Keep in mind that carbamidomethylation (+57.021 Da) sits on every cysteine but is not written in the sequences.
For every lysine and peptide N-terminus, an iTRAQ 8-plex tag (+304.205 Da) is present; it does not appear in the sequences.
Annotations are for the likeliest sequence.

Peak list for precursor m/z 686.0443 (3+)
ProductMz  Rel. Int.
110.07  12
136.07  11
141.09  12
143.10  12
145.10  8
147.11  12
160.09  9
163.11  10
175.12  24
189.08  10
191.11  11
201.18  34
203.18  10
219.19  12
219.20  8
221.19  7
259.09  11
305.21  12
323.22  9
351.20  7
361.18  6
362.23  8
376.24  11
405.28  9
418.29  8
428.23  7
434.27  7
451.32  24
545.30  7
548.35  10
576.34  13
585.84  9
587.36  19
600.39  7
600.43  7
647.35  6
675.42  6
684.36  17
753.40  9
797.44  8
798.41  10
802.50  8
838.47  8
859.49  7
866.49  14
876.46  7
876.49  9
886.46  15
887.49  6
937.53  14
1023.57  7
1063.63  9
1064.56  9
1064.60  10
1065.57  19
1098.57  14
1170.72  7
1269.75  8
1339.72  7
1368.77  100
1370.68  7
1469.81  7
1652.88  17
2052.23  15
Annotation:
y(1)+ +R: 175.12
y(5)+: 587.36
y(8)+ +SPD: 886.46
y(14)++: 798.41
y(15)+ +G: 1652.88
b(5)+: 802.50
b(8)++ +RPD: 585.84
b(11)+ +SPD: 1469.81
y(6)-H2O+: 684.36
b(14)-NH3++: 876.46
Rank 1: VGLLDRPDSPDGELIR
Assignment confidence: highly likely
Modified residues: only the fixed ones
Formula: C82[13C]7H150N25[15N]O29
Theoretical neutral mass: 2055.1267 Da
Matched intensity: 17%
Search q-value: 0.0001
Precursor neutral mass: 2055.111 Da
Order taken from the database: L3-D5, R6-D8, S9-D11, G12-I15

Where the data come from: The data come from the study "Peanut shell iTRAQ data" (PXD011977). Sample species: Arachis hypogaea. Digestion enzyme: trypsin. Run on TripleTOF 5600.